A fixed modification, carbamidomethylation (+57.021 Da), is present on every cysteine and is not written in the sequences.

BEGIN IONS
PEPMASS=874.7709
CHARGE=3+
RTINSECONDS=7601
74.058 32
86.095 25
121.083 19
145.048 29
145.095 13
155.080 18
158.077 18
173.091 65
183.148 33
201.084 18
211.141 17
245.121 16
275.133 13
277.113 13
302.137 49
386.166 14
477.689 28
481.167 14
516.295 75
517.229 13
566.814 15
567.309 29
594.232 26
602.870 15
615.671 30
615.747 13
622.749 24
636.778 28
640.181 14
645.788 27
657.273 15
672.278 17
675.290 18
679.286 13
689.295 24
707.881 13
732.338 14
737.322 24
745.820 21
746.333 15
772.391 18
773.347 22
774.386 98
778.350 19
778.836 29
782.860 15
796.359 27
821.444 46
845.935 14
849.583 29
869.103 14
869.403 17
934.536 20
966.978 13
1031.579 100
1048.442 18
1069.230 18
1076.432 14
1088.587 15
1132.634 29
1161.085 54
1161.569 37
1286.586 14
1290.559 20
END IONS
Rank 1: TAEPQYQNFEFLTPIGSIFELR with a sodium ion in place of a proton (+21.982 Da); the site is not settled, 0.40
Peak assignments: 821.444 is y7, 934.536 is y8, 1031.579 is y9, 516.295 is y9²⁺, 1132.634 is y10, 566.814 is y10²⁺, 772.391 is y13²⁺, 845.935 is y14²⁺, 966.978 is y16²⁺, 1161.085 is y19²⁺, 774.386 is y19³⁺, 173.091 is b2, 302.137 is b3, 155.080 is b2-H2O, 74.058 is a1, 145.095 is a2, 869.103 is prec-NH3³⁺, 778.350 is PQYQNF internal, 86.095 is immonium L/I

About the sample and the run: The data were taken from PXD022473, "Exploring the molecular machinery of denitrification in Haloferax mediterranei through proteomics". Taxon: Haloferax mediterranei ATCC 33500. Conditions of this sample: strain: R-4 (ATCC 33500); material: membrane fraction (detergent micelles); genotype: wild type; treatment: anaerobic with 50 mM nitrate (denitrifying); time: 6 days anaerobic incubation; medium: 20% salt water with 0.5% yeast extract; extract: Triton X-100 solubilised membrane proteins; method: reversed-phase peptide LC, positive ESI QTOF, Auto MS/MS. Proteolytic enzyme: trypsin. Precursors were fragmented using CID.